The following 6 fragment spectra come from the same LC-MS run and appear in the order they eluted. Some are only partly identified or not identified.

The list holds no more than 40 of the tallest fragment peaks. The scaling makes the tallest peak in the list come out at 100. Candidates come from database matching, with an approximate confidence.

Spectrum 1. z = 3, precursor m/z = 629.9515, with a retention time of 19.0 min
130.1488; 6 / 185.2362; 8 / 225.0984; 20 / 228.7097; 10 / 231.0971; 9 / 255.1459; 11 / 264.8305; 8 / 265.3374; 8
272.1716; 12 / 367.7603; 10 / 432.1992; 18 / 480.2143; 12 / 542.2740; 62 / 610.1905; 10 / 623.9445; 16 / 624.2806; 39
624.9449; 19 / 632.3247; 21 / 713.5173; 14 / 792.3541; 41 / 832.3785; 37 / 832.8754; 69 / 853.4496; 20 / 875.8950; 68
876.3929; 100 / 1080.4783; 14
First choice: HSHRTGEYQC[Carbamidomethyl]SLC[Carbamidomethyl]PR [good, 90%]
PTMs: carbamidomethylation on C10 and carbamidomethylation on C13
Calculated monoisotopic mass: 1886.8264 Da
Neutral mass: 1886.833 Da
Peak annotations:
- 225.0984: b2
- 255.1459: y2-NH3
- 272.1716: y2
- 432.1992: y3
- 623.9445: precursor-H2O+++
- 624.2806: precursor-NH3+++
- 632.3247: y5
- 792.3541: y6
- 832.3785: y13++
- 832.8754: y13++ isotope
- 875.8950: y14++
- 876.3929: y14++ isotope

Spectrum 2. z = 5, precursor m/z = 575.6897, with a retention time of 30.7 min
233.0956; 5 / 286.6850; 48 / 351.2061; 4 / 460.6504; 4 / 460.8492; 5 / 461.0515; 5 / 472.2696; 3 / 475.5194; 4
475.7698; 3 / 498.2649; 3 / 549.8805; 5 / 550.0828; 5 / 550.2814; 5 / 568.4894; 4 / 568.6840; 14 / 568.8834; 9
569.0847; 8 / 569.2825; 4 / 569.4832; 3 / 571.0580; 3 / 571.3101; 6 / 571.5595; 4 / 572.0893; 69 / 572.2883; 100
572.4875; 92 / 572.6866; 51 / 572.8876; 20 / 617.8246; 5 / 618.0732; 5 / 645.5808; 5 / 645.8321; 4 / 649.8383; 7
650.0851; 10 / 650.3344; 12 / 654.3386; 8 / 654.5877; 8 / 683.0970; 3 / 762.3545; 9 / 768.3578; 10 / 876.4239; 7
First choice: EMEADERDRKREKEELEEIRQR [tentative, 60%]
Neutral mass: 2873.412 Da
Peak annotations:
- 233.0956: a2
- 286.6850: y4++
- 351.2061: y5++
- 472.2696: y7++
- 549.8805: y21^5
- 550.0828: y21^5 isotope
- 550.2814: y21^5 2nd isotope
- 572.0893: precursor-H2O^5
- 572.2883: precursor-NH3^5
- 572.4875: precursor-NH3^5 isotope
- 572.6866: precursor-NH3^5 2nd isotope
- 572.8876: precursor-NH3^5 3rd isotope
- 768.3578: b18+++

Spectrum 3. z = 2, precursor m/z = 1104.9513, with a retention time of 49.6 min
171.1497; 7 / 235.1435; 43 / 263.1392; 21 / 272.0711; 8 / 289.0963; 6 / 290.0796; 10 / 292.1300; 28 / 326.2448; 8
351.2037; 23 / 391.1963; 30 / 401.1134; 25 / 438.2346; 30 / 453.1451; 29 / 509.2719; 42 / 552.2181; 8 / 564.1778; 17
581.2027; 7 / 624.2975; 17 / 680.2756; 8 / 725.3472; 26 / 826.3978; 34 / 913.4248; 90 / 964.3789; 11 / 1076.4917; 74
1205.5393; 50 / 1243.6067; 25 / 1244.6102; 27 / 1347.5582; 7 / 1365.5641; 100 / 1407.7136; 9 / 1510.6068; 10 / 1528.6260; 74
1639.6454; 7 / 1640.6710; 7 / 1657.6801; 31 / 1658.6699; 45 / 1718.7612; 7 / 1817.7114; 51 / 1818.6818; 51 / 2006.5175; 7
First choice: VYQC[Carbamidomethyl]EYC[Carbamidomethyl]EYSTTDASGFK as its M+1 isotope [good, 90%]
PTMs: carbamidomethylation on C4 and carbamidomethylation on C7
Calculated monoisotopic mass: 2206.8823 Da
Neutral mass: 2207.888 Da (M+1 peak)
Peak annotations:
- 235.1435: a2
- 263.1392: b2
- 272.0711: internal-C[Carbamidomethyl]E-H2O
- 289.0963: internal-QC[Carbamidomethyl]
- 290.0796: internal-C[Carbamidomethyl]E
- 292.1300: internal-YQ
- 351.2037: y3
- 391.1963: b3
- 438.2346: y4
- 453.1451: internal-C[Carbamidomethyl]EY
- 509.2719: y5
- 581.2027: internal-YQC[Carbamidomethyl]E
- 624.2975: y6
- 680.2756: b5
- 725.3472: y7
- 826.3978: y8
- 913.4248: y9
- 964.3789: y16-H2O++
- 1076.4917: y10
- 1205.5393: y11
- 1347.5582: y12-H2O
- 1365.5641: y12
- 1510.6068: y13-H2O
- 1528.6260: y13
- 1639.6454: y14-H2O
- 1657.6801: y14
- 1658.6699: y14 isotope
- 1817.7114: y15

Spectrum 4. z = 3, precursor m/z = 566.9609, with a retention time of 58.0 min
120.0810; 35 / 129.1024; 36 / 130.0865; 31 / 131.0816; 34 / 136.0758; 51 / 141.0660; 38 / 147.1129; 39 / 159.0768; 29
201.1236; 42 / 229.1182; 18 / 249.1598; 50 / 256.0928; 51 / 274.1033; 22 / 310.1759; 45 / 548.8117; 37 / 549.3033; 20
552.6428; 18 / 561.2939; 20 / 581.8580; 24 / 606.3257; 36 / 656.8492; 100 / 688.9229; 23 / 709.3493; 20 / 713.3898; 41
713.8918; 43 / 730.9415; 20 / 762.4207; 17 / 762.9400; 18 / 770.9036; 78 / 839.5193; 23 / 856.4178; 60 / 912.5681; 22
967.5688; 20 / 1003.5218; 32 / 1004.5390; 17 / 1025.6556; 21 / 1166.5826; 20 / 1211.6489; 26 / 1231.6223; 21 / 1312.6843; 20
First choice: GTDLTDEQIRFLYK [firm, 99%]
PTMs: none
Calculated monoisotopic mass: 1697.8625 Da
Neutral mass: 1697.861 Da
Peak annotations:
- 120.0810: imm F
- 129.1024: y1-H2O
- 130.0865: y1-NH3
- 131.0816: a2
- 136.0758: imm Y
- 141.0660: b2-H2O
- 147.1129: y1
- 159.0768: b2
- 201.1236: internal-DL-CO
- 229.1182: internal-DL
- 256.0928: b3-H2O
- 274.1033: b3
- 310.1759: y2
- 548.8117: y8++
- 606.3257: y9++
- 656.8492: y10++
- 713.3898: y11++
- 713.8918: y11++ isotope
- 770.9036: y12++
- 839.5193: y6
- 967.5688: y7
- 1211.6489: y9
- 1312.6843: y10

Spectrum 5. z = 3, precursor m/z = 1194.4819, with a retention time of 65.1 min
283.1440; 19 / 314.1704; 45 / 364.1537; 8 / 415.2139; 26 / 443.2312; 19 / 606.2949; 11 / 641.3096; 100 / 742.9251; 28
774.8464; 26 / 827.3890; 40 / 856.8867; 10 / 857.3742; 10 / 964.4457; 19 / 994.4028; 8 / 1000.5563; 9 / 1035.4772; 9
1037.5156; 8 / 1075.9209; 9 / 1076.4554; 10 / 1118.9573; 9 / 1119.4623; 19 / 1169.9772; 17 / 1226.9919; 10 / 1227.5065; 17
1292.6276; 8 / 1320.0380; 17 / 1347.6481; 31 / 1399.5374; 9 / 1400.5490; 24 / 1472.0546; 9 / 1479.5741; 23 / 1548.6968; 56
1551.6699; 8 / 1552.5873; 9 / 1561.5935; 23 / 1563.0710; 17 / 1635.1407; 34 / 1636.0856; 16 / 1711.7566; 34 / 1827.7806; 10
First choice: EAIFYC[Carbamidomethyl]C[Carbamidomethyl]WNTSYC[Carbamidomethyl]DYPC[Carbamidomethyl]QQAHWPEHMK [good, 90%]
PTMs: carbamidomethylation on C6, carbamidomethylation on C7, carbamidomethylation on C13 and carbamidomethylation on C17
Calculated monoisotopic mass: 3580.4192 Da
Neutral mass: 3580.424 Da
Peak annotations:
- 314.1704: b3
- 415.2139: y3
- 443.2312: b4-H2O
- 606.2949: b5-H2O
- 641.3096: y5
- 774.8464: y12++
- 827.3890: y6
- 964.4457: y7
- 1035.4772: y8
- 1118.9573: y17++
- 1119.4623: y17++ isotope
- 1479.5741: y22++
- 1548.6968: y12
- 1552.5873: y23-NH3++
- 1711.7566: y13

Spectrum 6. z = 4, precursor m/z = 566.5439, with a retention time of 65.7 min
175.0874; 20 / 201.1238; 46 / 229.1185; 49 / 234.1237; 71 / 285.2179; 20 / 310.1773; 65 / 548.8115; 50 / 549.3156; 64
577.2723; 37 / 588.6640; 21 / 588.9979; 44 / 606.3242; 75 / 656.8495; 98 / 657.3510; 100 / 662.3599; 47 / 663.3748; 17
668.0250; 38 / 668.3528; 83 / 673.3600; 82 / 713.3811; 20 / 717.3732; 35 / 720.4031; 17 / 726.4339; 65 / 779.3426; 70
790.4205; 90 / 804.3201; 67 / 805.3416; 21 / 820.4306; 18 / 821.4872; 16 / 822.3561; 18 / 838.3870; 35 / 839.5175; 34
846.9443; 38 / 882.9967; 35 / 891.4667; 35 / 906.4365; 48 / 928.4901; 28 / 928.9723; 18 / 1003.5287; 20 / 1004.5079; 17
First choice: NFFRGTDLTDEQIRFLYK [good, 90%]
PTMs: none
Calculated monoisotopic mass: 2262.1433 Da
Neutral mass: 2262.146 Da
Peak annotations:
- 234.1237: a2
- 310.1773: y2
- 548.8115: y8++
- 549.3156: y8++ isotope
- 606.3242: y9++
- 656.8495: y10++
- 657.3510: y10++ isotope
- 668.0250: y16+++
- 713.3811: y11++
- 726.4339: y5
- 838.3870: b7
- 839.5175: y6

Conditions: organism=Homo sapiens. Sample conditions: strain: U2OS; treatment: hydroxyurea; time: 2 h; extract: His10-SUMO-2 conjugate purification (denaturing). Digestion protease: trypsin. Fragmentation was carried out by HCD.